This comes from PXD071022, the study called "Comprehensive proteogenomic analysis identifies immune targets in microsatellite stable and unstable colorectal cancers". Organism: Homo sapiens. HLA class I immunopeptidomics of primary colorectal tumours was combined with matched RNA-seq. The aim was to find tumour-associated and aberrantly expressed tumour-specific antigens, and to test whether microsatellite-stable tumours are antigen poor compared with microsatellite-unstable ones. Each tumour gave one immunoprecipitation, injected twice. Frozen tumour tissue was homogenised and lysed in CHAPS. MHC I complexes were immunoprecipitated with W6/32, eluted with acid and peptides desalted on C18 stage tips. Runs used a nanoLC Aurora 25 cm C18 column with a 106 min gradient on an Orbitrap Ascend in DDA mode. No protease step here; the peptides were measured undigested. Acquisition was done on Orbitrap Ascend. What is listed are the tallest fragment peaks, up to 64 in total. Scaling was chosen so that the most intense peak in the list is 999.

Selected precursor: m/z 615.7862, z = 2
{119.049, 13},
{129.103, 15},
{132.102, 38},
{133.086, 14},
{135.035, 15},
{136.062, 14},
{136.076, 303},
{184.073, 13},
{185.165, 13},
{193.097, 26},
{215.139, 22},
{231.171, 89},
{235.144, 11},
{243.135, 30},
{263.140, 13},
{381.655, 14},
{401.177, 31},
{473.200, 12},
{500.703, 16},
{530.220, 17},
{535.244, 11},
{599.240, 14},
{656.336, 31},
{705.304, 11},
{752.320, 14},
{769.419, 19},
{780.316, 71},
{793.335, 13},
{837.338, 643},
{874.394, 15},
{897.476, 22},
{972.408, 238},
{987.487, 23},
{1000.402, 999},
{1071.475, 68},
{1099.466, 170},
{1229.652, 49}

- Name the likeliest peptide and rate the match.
    REDESYGYVL - 99%

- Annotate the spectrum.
  132.102 → y_1
136.076 → Imm-Y
231.171 → y_2
235.144 → int YV-CO
263.140 → int YV
381.655 → b_6-H2O(2+)
401.177 → b_3
500.703 → b_8(2+)
530.220 → b_4
599.240 → b_5-H2O
752.320 → a_6
780.316 → b_6
837.338 → b_7
972.408 → a_8
1000.402 → b_8
1071.475 → a_9
1099.466 → b_9

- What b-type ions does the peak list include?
  b3, b4, b6, b7, b8 and b9.